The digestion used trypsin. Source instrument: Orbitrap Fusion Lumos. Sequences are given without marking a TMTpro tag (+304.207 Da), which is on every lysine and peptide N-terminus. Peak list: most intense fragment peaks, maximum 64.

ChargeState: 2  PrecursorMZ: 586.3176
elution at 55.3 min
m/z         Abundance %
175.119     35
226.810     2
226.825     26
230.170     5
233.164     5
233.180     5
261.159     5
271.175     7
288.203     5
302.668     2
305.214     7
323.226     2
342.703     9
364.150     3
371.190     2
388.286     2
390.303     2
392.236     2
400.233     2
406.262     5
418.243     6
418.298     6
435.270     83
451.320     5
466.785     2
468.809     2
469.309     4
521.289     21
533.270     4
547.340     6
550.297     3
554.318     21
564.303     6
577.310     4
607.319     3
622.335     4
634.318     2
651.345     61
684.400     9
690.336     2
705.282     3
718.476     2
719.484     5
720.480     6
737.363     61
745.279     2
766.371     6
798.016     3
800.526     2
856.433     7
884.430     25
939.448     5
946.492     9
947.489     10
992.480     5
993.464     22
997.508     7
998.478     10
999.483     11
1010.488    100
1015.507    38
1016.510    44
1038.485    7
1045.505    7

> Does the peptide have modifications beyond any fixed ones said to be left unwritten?
The answer is no.

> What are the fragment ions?
175.12 y1 +R | 288.20 y2 +L | 435.27 y3 +F | 550.30 y4 +D | 651.35 y5 +T | 766.37 y6 +D | 406.26 b1 +T | 521.29 b2 +D | 622.34 b3 +T | 737.36 b4 +D | 884.43 b5 +F | 997.51 b6 +L | 271.18 y2-NH3 | 418.24 y3-NH3 | 533.27 y4-NH3 | 634.32 y5-NH3 | 856.43 a5 | 577.31 p-H2O(2+) | 233.16 internal FL-CO | 261.16 internal FL | 364.15 internal TDF | 305.21 whole tag

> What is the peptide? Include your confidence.
TDTDFLR
Assignment confidence: very strong, 99%

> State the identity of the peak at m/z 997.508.
The peak at m/z 997.508 is assigned to b6, which represents the first 6 residues (TDTDFL), charge 1+.

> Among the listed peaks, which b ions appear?
b1, b2, b3, b4, b5 and b6.

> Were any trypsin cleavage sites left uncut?
Missed cleavages: none.

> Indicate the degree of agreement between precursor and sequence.
We calculate m/z 586.3175, so the error is +0.1 ppm.